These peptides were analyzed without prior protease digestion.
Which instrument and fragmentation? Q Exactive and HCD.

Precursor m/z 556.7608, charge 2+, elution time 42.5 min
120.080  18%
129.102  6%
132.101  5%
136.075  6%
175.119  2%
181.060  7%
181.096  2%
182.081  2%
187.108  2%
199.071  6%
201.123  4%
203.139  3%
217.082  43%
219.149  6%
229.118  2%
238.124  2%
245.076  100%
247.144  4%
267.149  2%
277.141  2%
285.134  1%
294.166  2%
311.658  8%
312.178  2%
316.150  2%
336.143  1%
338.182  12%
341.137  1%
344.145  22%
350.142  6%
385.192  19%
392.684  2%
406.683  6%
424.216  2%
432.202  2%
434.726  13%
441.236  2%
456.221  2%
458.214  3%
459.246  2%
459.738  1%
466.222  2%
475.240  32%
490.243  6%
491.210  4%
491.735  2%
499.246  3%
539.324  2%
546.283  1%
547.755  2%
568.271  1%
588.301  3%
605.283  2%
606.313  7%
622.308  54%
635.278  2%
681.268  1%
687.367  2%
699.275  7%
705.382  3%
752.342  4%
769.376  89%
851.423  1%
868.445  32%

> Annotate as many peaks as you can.
y_1+	182.081
y_2+	338.182
y_3+	475.240
y_4+	622.308
y_4++	311.658
y_5+	769.376
y_5++	385.192
y_6+	868.445
y_6++	434.726
y_7++	499.246
b_2+	245.076
b_3+	344.145
b_4+	491.210
b_7++	466.222
y_3-NH3+	458.214
y_4-NH3+	605.283
y_6-NH3+	851.423
y_7-H2O++	490.243
a_2+	217.082
a_3+	316.150
precursor-H2O++	547.755
internal EV-CO	201.123
internal VF-CO	219.149
internal EV	229.118
internal VF	247.144
internal FH	285.134
internal HR	294.166
internal FFH	432.202
internal FHR	441.236
internal FFHR	588.301
immonium F	120.080
immonium Y	136.075

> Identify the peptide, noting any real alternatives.
DEVFFHRY
P(correct): 0.99
Could also be: none

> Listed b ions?
b2, b3, b4 and b7.

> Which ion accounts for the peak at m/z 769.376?
The peak at m/z 769.376 is the ion y_5+, which here means the last 5 residues (FFHRY), charge 1+.

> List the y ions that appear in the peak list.
y1, y2, y3, y4, y5, y6 and y7.

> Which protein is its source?
CCAAT/enhancer-binding protein zeta (CEBPZ, Q03701), residues 810 to 817.